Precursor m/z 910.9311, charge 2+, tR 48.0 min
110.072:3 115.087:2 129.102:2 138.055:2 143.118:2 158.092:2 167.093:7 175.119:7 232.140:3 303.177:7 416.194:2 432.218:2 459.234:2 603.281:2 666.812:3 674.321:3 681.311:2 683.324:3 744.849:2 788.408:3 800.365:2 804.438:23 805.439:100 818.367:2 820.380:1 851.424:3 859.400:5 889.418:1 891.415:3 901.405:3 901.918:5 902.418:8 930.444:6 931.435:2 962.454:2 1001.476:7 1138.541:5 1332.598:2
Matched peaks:
- y1, 175.119
- y2, 232.140
- y3, 303.177
- y4, 432.218
- y6, 603.281
- y7, 674.321
- y9, 859.400
- y10, 930.444
- y11, 1001.476
- y12, 1138.541
- y13, 1332.598
- y13(2+), 666.812
- y15(2+), 744.849
- b6, 683.324
- b7, 820.380
- b8, 891.415
- b9, 962.454
- y1-NH3, 158.092
- y16-NH3(2+), 800.365
- p-H2O(2+), 901.918
- p-NH3(2+), 902.418
- imm. H, 110.072
Assignment: FGQGVH[+57.0215]HAAGQAGNEAGR
How sure: 85%
PTMs: carbamidomethylation on H6
Chemical formula: C75H113N29O25
Calculated mass: 1819.8462 Da
Explained intensity: 35%
Bond coverage: 12 of 17
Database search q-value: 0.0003
From protein: Suprabasin (SBSN, Q6UWP8)
Species: Homo sapiens
Precursor neutral mass: 1819.848 Da

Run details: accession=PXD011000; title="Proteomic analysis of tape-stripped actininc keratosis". Sample source (organism): Homo sapiens. Tape-stripped stratum corneum; RapiGest extraction with sonication and heating, TCEP reduction, iodoacetamide alkylation, trypsin digestion, Oasis HLB desalting; label-free LC-MS/MS on Q Exactive. Conditions of this sample: material: skin stratum corneum (tape strip); clinical group: actinic keratosis lesion. Proteolysis: trypsin. Precursors were fragmented using HCD; instrument: Q Exactive.